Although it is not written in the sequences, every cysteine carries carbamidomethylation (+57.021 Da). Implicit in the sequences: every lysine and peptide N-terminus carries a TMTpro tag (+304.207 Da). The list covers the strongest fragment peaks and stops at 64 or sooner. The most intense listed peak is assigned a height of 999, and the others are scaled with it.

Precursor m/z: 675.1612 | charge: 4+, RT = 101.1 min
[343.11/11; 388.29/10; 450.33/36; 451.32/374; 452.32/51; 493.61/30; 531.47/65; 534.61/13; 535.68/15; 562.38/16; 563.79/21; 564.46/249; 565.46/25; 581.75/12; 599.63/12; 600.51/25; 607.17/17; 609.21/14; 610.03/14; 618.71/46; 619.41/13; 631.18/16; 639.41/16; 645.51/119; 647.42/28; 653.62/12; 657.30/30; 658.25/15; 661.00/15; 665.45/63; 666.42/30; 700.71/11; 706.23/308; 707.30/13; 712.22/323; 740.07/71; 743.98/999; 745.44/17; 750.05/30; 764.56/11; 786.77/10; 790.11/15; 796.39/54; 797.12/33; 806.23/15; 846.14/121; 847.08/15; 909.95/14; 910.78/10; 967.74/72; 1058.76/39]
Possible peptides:
1. EKGEALLELVQDVTLK, probability 0.99
Monoisotopic mass: 2696.6146 Da
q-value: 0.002
Neutral mass: 2696.616 Da
Stretches of unproven order: E1-E8, Q11-D12
Peak annotations:
y1: 451.32
y1 isotope: 452.32
y2: 564.46
y2 isotope: 565.46
y3-H2O: 647.42
y3: 665.45
y3 isotope: 666.42
b8^2+: 740.07
b9^2+: 796.39
b10^2+: 846.14
b12^2+: 967.74
b14-H2O^2+: 1058.76

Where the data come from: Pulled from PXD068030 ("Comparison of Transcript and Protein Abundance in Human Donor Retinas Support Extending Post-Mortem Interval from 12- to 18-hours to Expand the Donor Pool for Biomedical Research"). The origin of the sample is Homo sapiens. Retina punches were lysed in SDS/TEAB by bead beating and sonication, then S-Trap trypsin digested and TMTpro 16-plex labelled. The mixture was split into 20 online high-pH fractions, then run on low-pH 140-min RP LC on an Orbitrap Eclipse with SPS-MS3. Recorded for this sample: material: retina (macular punch inferior to fovea); mixed in multiplex: post-mortem interval 12 h and 18 h, 7 donors; fraction: high pH fraction 32% acetonitrile. The proteins had been digested by trypsin. These are CID spectra acquired on Orbitrap Eclipse. Fragments were measured at unit resolution, so match them within 0.5 m/z.